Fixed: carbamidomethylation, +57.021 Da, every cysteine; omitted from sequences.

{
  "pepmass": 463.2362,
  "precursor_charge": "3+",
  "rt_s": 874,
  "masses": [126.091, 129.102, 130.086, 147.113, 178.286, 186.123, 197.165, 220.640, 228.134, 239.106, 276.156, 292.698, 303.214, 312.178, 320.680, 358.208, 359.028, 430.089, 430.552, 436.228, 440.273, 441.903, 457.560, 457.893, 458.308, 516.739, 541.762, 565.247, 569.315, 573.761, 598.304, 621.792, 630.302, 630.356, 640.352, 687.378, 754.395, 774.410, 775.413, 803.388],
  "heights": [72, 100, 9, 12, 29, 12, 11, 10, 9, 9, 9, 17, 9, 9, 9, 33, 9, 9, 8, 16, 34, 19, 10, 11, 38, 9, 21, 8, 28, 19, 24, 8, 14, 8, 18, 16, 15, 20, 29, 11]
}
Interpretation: KLNM[Oxidation]MNAEHRK
Conf.: 55%
Other contenders: KLNMM[Oxidation]NAEHRK [45%]
Protein: Probable Fe(2+)-trafficking protein (yggX, P0A8P4)
Protein positions: 54-64
Observed mass: 1386.687 Da
Interpreted peaks for the first candidate: 147.11 y1, 303.21 y2, 440.27 y3, 220.64 y3^2, 569.32 y4, 640.35 y5, 320.68 y5^2, 754.40 y6, 516.74 y8^2, 573.76 y9^2, 630.30 y10^2, 129.10 y1-18, 130.09 y1-17, 276.16 y4-18^2, 541.76 y9-64^2, 565.25 y9-17^2, 598.30 y10-64^2, 621.79 y10-17^2, 441.90 parent-64^3, 457.56 parent-17^3, 457.89 parent-17^3 M+1

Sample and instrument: The analysed material came from Escherichia coli. The sample: run type: fraction series; strain: K12; material: affinity pull-down eluate from cell lysate; genotype: SPA-tagged rpoB; treatment: anti-FLAG pull-down, bait RpoB; extract: sulfo-SDA crosslinked tryptic peptides, peptide size exclusion fraction; fraction: SEC fraction 11. The protease used was trypsin. Data were collected on Orbitrap Fusion Lumos.